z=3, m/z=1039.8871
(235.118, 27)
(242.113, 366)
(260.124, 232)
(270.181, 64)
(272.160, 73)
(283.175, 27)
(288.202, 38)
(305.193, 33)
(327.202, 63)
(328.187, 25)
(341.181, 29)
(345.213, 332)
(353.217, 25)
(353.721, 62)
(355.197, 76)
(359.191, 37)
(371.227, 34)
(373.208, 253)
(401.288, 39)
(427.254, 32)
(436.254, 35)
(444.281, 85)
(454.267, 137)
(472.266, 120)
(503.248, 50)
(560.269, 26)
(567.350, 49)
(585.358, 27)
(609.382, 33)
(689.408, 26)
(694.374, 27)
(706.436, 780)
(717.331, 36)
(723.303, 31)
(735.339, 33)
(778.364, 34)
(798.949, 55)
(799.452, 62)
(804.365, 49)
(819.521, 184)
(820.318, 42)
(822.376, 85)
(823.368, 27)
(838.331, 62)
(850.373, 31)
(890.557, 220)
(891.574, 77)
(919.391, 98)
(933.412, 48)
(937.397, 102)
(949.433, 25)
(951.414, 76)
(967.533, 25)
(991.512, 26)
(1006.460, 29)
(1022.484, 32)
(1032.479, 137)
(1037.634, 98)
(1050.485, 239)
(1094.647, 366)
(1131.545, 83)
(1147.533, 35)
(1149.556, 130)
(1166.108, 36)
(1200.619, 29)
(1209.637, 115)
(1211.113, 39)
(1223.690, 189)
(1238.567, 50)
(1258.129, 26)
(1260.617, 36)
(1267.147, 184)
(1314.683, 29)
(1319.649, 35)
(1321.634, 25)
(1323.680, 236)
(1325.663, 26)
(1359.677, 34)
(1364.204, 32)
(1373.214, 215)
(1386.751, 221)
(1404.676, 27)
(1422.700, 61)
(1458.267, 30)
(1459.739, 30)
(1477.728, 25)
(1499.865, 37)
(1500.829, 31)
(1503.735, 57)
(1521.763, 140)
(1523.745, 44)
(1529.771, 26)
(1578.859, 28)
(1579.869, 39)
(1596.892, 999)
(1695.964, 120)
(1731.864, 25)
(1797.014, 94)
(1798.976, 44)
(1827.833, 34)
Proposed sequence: TTGIVLDSGD[-18.0106]GVSHTVPIYEGFALPHAILR (likely); TTGIVLDSGDGVS[-18.0106]HTVPIYEGFALPHAILR (long shot)
Positional isomers that this scan does not fully resolve.
Fragment assignments under the best match:
235.118: int PH
242.113: b3-H2O
260.124: b3
270.181: int GIV
272.160: int TGI
288.202: y2
305.193: y5(2+)
328.187: int VLD
345.213: y6-NH3(2+)
353.721: y6(2+)
355.197: b4-H2O
371.227: int TGIV
373.208: b4
401.288: y3
454.267: b5-H2O
503.248: int PIYE
560.269: int PIYEG
567.350: b6-H2O
585.358: b6
609.382: y5
689.408: y6-NH3
706.436: y6
798.949: y14(2+)
799.452: y14(2+) iso1
819.521: y7
890.557: y8
967.533: y17(2+)
1037.634: y9
1094.647: y10
1166.108: y22(2+)
1200.619: y23-H2O(2+)
1209.637: y23(2+)
1223.690: y11
1258.129: y24-H2O(2+)
1267.147: y24(2+)
1314.683: b26-H2O(2+)
1321.634: b14
1323.680: b26(2+)
1364.204: y26-H2O(2+)
1373.214: y26(2+)
1386.751: y12
1404.676: b15-H2O
1422.700: b15
1458.267: y28(2+)
1499.865: y13
1503.735: b16-H2O
1521.763: b16
1578.859: y14-H2O
1579.869: y14-NH3
1596.892: y14
1695.964: y15
1731.864: b18
1797.014: y16

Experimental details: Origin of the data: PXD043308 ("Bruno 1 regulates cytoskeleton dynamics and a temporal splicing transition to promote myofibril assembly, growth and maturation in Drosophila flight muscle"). Source organism: Drosophila melanogaster. Digestion: trypsin. MS instrument: Q Exactive HF | fragmentation: HCD.